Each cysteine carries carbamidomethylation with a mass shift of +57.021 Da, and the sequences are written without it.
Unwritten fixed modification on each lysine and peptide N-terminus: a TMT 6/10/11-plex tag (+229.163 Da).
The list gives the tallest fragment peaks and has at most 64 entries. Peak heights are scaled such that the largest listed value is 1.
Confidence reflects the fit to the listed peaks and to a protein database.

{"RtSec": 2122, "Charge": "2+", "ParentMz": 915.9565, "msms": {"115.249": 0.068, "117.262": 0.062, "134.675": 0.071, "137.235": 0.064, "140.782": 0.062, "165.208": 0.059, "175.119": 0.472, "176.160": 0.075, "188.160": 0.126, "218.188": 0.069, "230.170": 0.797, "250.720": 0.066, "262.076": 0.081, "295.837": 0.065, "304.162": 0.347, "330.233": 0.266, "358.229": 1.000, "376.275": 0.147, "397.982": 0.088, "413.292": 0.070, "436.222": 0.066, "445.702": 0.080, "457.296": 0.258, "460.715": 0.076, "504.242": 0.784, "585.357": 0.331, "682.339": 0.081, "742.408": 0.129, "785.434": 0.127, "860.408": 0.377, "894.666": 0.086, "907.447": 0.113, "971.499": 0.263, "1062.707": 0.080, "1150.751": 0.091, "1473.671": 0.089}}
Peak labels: 358.229: b1, 230.170: whole tag, 504.242: y4, 175.119: y1, 860.408: y8, 304.162: y2, 585.357: b3, 330.233: a1, 971.499: b7, 457.296: b2, 785.434: b5, 907.447: parent-NH3 2+, 1473.671: y14
Likeliest peptide: QVQAEADGLADAEER (prob. 0.99)
Modified residues: only the fixed ones | Chemical formula: C72[13C]4H124N21[15N]O30 | Precursor error: +1.4 ppm | Matched intensity: 74% | Protein's organism: Mus musculus | Termini: one end was not made by the enzyme | Stretches of unproven order: A4-E5, A6-D7, G8-D11, A12-E13

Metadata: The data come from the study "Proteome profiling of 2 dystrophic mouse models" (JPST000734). Sample: Mus musculus. Sample conditions: strain: C57BL/6 background; material: tibialis anterior muscle; health: mixed: healthy and Duchenne muscular dystrophy models; multiplexed genotypes: wild type, mdx, mdx52 (3 mice each); fraction: IEF fraction 06. Enzymatic digestion was performed using trypsin. Tandem mass spectra were obtained on Q Exactive by means of HCD fragmentation.